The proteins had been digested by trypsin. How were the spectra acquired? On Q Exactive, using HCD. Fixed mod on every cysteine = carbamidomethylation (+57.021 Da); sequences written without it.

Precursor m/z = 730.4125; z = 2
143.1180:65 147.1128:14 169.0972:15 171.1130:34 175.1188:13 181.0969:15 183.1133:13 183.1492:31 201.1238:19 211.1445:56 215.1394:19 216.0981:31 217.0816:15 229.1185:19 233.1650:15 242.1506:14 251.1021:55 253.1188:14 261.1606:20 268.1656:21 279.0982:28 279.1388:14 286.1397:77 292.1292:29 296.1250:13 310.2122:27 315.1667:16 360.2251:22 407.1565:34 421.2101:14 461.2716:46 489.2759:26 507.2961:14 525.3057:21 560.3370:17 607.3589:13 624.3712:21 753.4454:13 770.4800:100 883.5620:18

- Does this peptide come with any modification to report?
  No, there is none to report.

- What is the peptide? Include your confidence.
  AVDYQIPLVTNVK - 99%

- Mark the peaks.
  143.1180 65 a2
147.1128 14 y1
169.0972 15 ?
171.1130 34 b2
175.1188 13 ?
181.0969 15 ?
183.1133 13 ?
183.1492 31 ?
201.1238 19 ?
211.1445 56 ?
215.1394 19 ?
216.0981 31 ?
217.0816 15 ?
229.1185 19 ?
233.1650 15 ?
242.1506 14 ?
251.1021 55 ?
253.1188 14 ?
261.1606 20 ?
268.1656 21 ?
279.0982 28 ?
279.1388 14 ?
286.1397 77 b3
292.1292 29 ?
296.1250 13 ?
310.2122 27 int PLV
315.1667 16 int VTN
360.2251 22 y3
407.1565 34 int DYQ
421.2101 14 ?
461.2716 46 y4
489.2759 26 ?
507.2961 14 ?
525.3057 21 int PLVTN
560.3370 17 y5
607.3589 13 ?
624.3712 21 int PLVTNV
753.4454 13 y7-NH3
770.4800 100 y7
883.5620 18 y8

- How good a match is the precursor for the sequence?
  We calculate m/z 730.4114, so the error is +1.5 ppm.

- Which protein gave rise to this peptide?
  Pyrimidine-specific carbamoyl phosphate synthase-aspartate carbamoyl transferase (MMYC01_201865, A0A175WE74), residues 1473 to 1485; number of other genes with the same peptide: 1.